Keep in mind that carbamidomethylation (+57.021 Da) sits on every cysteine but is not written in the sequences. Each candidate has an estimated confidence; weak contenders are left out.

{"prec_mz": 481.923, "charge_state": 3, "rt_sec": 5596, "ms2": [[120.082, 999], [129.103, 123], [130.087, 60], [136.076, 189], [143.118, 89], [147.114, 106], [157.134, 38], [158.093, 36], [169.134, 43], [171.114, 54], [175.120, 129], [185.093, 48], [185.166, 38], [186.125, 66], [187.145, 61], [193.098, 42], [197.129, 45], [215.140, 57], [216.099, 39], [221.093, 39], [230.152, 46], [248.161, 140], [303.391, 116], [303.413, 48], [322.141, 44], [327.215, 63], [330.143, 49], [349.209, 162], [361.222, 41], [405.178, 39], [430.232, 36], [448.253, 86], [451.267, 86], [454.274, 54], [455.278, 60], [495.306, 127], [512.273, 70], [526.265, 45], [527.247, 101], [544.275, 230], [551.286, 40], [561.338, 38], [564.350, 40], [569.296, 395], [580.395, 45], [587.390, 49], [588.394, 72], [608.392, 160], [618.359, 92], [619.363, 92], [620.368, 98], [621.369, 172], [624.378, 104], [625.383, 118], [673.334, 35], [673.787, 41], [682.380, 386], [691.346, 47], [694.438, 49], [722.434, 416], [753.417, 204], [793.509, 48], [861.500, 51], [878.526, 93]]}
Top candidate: LTTNNFALGYTTK
Est. probability: 99%
Alternatives: none in contention
Modified residues: none
Taxon: Drosophila melanogaster
Measured neutral mass: 1442.747 Da
Order not fixed by the main ion series: L1-T2, T3-N4
Assignments: immonium F = 120.082 | y5 = 569.296 | y6 = 682.380 | b5 = 544.275 | y7 = 753.417 | immonium Y = 136.076 | y3 = 349.209 | y2 = 248.161 | y1-H2O = 129.103 | y1 = 147.114 | b5-NH3 = 527.247 | int LG-CO = 143.118 | y4 = 512.273 | a2 = 187.145 | y1-NH3 = 130.087 | b2 = 215.140 | int LG = 171.114 | int TNN = 330.143 | b6 = 691.346 | y2-H2O = 230.152 | b2-H2O = 197.129 | b5-H2O = 526.265 | int GYT = 322.141 | int GY-CO = 193.098 | y5-H2O = 551.286 | int TN = 216.099 | int GY = 221.093 | b4 = 430.232 | b6-H2O = 673.334

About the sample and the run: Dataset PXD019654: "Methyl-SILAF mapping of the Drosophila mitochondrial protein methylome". The sample is from Drosophila melanogaster. The peptides come from proteins digested with trypsin. The spectra were recorded with HCD fragmentation.